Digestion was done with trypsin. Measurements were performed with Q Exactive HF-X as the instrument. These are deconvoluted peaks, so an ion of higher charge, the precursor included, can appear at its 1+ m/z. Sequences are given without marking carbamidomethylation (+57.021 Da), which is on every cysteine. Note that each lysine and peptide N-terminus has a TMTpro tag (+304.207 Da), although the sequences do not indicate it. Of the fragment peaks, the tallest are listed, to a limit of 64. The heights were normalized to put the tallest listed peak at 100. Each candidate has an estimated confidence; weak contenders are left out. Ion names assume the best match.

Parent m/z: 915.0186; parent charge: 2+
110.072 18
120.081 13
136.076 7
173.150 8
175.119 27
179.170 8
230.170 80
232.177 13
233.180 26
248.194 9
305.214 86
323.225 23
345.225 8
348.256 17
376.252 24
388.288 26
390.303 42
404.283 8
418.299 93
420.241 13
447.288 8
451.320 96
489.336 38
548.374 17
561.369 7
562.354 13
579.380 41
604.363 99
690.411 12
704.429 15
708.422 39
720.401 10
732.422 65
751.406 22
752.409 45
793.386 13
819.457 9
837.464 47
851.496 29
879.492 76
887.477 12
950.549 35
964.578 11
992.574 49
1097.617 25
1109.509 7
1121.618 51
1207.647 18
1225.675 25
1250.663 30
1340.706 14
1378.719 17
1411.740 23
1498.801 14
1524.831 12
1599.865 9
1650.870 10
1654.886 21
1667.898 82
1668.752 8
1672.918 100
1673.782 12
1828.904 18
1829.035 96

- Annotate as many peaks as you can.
  604.36 -> b3, 1829.04 -> parent, 451.32 -> y1, 418.30 -> b1, 305.21 -> cleaved tag, 879.49 -> b5, 732.42 -> b4, 1121.62 -> b7, 992.57 -> b6, 837.46 -> y4, 390.30 -> a1, 579.38 -> y2, 708.42 -> y3, 489.34 -> b2, 950.55 -> y5, 1250.66 -> b8, 851.50 -> a5, 1225.68 -> y7, 1097.62 -> y6, 1411.74 -> y9, 1378.72 -> b9, 704.43 -> a4, 1340.71 -> y8, 562.35 -> y2-NH3, 120.08 -> immonium F, 690.41 -> y3-H2O, 964.58 -> a6, 819.46 -> y4-H2O, 561.37 -> y2-H2O

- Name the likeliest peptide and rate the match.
  LADQFLEEQK
Confidence in the match: 99%